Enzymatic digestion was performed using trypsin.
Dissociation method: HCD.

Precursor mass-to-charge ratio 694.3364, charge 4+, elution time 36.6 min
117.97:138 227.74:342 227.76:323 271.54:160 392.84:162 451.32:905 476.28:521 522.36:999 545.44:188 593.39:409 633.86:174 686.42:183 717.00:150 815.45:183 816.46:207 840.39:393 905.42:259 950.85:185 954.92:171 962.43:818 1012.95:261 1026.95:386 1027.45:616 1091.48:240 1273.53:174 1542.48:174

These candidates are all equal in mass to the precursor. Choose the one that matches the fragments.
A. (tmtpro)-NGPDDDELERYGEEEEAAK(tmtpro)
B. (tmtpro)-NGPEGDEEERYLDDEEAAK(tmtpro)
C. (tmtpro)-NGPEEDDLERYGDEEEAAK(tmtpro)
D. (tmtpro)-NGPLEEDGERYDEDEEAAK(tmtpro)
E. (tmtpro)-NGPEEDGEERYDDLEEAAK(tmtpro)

Best fit: D
Count the b and y ions that match: 7 for A, 7 for B, 8 for C, 10 for D and 7 for E.

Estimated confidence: 0.99
What each peak is: 451.32 (y1); 476.28 (b2); 522.36 (y2); 593.39 (y3); 686.42 (b4); 815.45 (b5); 840.39 (b12++); 962.43 (b14++); 1026.95 (b15++); 1027.45 (b15++ M+1); 1091.48 (b16++)